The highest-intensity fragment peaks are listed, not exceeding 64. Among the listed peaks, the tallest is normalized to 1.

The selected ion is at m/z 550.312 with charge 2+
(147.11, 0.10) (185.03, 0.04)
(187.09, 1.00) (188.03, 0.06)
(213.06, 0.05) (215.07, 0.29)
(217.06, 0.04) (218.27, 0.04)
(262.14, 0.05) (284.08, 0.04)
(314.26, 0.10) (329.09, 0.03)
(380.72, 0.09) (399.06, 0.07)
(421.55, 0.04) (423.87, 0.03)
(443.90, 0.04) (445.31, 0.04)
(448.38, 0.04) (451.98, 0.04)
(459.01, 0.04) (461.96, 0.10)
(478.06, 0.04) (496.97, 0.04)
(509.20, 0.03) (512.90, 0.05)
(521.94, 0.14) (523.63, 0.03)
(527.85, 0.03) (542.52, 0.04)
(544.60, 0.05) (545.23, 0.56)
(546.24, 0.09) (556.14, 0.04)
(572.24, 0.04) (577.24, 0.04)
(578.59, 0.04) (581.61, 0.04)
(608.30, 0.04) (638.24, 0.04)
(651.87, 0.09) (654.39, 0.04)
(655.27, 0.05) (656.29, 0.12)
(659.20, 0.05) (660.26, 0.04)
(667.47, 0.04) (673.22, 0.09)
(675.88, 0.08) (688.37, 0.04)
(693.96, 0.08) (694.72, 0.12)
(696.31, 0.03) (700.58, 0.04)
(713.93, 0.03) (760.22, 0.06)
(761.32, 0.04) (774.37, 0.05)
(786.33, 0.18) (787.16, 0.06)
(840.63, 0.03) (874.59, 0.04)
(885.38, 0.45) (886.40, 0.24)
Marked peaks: 147.11 y1 +K, 262.14 y2 +D, 545.23 y4 +PW, 673.22 y5 +Q, 786.33 y6 +I, 885.38 y7 +V, 215.07 b2 +TI, 314.26 b3 +V, 655.27 y5-H2O, 656.29 y5-NH3, 187.09 a2, 546.24 y4 M+1, 787.16 y6 M+1, 886.40 y7 M+1
Sequences that fit: {"TIVIQPWDK": "99%"}
Mods: none
Chemical formula: C52H82N12O14
Share of listed intensity explained: 58%
Cleavages seen: 6 of 8
Protein match: Ribosome-recycling factor (frr, D6GRA3)
Location: 64-72
Protein's organism: Filifactor alocis

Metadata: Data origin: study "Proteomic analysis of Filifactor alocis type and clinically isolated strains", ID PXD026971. The sample is from Filifactor alocis. Recorded for this sample: material: cells; medium: fastidious anaerobe agar; time: 3 days; extract: tryptic digest (PreOmics iST). The enzyme used for digestion was trypsin. MS/MS on Orbitrap Fusion, fragmentation by HCD. The fragment scans are low resolution (about ±0.5 m/z).